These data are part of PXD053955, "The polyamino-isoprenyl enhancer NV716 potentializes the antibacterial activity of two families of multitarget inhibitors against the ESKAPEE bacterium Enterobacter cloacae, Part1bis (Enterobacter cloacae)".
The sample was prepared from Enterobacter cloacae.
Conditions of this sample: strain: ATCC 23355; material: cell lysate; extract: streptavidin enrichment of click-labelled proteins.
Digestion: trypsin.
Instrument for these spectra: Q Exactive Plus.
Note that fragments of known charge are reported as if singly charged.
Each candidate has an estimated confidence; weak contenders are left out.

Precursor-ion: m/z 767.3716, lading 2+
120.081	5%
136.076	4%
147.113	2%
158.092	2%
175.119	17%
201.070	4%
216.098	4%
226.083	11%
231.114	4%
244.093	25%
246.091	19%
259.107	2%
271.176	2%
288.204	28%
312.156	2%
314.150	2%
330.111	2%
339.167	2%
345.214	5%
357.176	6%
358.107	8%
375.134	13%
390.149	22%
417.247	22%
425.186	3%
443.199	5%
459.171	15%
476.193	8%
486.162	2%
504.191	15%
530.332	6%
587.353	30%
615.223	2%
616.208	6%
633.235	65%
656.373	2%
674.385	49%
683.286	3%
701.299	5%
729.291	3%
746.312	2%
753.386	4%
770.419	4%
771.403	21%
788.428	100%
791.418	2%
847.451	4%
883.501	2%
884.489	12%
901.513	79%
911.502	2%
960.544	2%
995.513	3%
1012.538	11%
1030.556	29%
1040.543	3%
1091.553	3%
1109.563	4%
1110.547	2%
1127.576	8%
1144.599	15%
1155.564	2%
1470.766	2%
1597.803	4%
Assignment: [-17.0265]-QFMNELNSGLELR
Probability correct: 0.99
PTMs: cyclisation to pyroglutamate on the N-terminus
Mass error: -0.4 ppm
Intensity explained: 86%
Backbone bonds with an ion: 11 of 12
From protein: Cytidine deaminase (cdd, A0A7H8UF76)
Location: 134-146
Assignments: 175.119 (y1), 288.204 (y2), 417.247 (y3), 530.332 (y4), 587.353 (y5), 674.385 (y6), 788.428 (y7), 901.513 (y8), 1030.556 (y9), 1144.599 (y10), 259.107 (b2), 390.149 (b3), 504.191 (b4), 633.235 (b5), 746.312 (b6), 158.092 (y1-17), 271.176 (y2-17), 656.373 (y6-18), 770.419 (y7-18), 771.403 (y7-17), 883.501 (y8-18), 884.489 (y8-17), 1012.538 (y9-18), 1127.576 (y10-17), 615.223 (b5-18), 616.208 (b5-17), 729.291 (b6-17), 231.114 (a2), 216.098 (internal NE-28), 226.083 (internal NE-18), 244.093 (internal NE), 246.091 (internal MN), 339.167 (internal NEL-18), 357.176 (internal NEL), 375.134 (internal MNE), 120.081 (imm F)